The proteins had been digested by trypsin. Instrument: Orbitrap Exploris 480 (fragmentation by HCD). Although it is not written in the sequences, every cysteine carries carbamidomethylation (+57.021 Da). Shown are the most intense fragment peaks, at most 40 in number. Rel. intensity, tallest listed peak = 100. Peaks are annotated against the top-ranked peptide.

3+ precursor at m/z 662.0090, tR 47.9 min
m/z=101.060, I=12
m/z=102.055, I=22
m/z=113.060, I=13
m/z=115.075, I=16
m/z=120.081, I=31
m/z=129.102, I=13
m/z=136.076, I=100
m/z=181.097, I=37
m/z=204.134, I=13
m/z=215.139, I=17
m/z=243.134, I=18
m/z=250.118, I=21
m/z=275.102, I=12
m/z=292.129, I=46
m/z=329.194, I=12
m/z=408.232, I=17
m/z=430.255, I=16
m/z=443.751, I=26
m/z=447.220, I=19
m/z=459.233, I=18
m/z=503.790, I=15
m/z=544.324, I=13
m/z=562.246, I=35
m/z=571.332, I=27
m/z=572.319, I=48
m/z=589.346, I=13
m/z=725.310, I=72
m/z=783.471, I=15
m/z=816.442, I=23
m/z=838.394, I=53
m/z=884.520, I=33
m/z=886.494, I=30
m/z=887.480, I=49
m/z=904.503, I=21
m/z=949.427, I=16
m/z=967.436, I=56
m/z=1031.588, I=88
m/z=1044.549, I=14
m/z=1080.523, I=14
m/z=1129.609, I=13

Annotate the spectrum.
- y2, 204.134
- y4, 447.220
- y5, 562.246
- y6, 725.310
- y7, 838.394
- y8, 967.436
- y9, 1080.523
- b5, 589.346
- b8, 904.503
- y1-H2O, 129.102
- y8-H2O, 949.427
- b4-NH3, 459.233
- b5-H2O, 571.332
- b5-NH3, 572.319
- b7-NH3, 816.442
- b7-H2O++, 408.232
- b8-H2O, 886.494
- b8-NH3, 887.480
- b8-H2O++, 443.751
- b10-NH3, 1129.609
- int(IE-CO), 215.139
- int(IE), 243.134
- immonium E, 102.055
- immonium F, 120.081
- immonium Y, 136.076

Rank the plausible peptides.
QPLHIPFAIELYDNEGK
Match confidence: secure, 99%

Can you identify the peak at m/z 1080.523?
You are looking at y9 at m/z 1080.523, which corresponds to the last 9 residues (IELYDNEGK), charge 1+.

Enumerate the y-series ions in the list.
y2, y4, y5, y6, y7, y8 and y9.

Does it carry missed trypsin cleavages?
Zero missed sites.